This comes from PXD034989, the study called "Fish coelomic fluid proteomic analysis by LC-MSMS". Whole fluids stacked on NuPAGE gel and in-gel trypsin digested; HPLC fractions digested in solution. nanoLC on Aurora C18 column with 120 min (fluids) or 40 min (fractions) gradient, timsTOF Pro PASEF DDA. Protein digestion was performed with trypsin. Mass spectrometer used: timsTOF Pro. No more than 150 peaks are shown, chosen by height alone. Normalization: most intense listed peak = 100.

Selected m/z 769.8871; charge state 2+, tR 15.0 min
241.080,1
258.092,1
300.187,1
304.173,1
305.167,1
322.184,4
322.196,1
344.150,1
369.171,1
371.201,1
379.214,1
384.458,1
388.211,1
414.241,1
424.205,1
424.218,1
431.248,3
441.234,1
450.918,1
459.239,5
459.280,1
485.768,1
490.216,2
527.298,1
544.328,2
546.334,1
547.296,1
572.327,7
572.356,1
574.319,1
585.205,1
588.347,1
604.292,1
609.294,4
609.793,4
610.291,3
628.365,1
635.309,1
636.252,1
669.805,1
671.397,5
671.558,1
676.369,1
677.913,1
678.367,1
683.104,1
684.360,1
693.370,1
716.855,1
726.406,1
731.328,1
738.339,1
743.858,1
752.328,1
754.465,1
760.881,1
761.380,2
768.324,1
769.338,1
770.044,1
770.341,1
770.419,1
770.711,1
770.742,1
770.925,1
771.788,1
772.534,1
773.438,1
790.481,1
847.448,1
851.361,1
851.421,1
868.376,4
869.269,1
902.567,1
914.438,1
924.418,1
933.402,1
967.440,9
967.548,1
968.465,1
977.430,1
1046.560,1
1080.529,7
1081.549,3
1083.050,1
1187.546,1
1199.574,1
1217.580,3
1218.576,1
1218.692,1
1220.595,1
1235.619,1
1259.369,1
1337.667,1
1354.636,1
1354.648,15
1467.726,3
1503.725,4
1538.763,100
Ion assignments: [(490.216, "y4"), (868.376, "y7 +TNY"), (967.440, "y8 +V"), (1080.529, "y9 +I"), (1217.580, "y10 +H"), (609.294, "y10++"), (1354.648, "y11 +H"), (1467.726, "y12 +L"), (322.184, "b3 +ALH"), (459.239, "b4 +H"), (572.327, "b5 +I"), (671.397, "b6 +V"), (1235.619, "b11"), (636.252, "y5-NH3"), (851.361, "y7-NH3"), (1199.574, "y10-H2O"), (304.173, "b3-H2O"), (441.234, "b4-H2O"), (609.793, "b11-NH3++"), (431.248, "a4"), (544.328, "a5"), (760.881, "precursor-H2O++"), (761.380, "precursor-NH3++"), (1538.763, "precursor"), (610.291, "b11-NH3++ isotope"), (1218.576, "y10 isotope")]
Potential peptides:
#1 ALHHIVTNYGEER | firm
Error: -2.7 ppm
Matched intensity: 80%
Bond coverage: 8 of 12
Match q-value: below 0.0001
Neutral mass: 1537.760 Da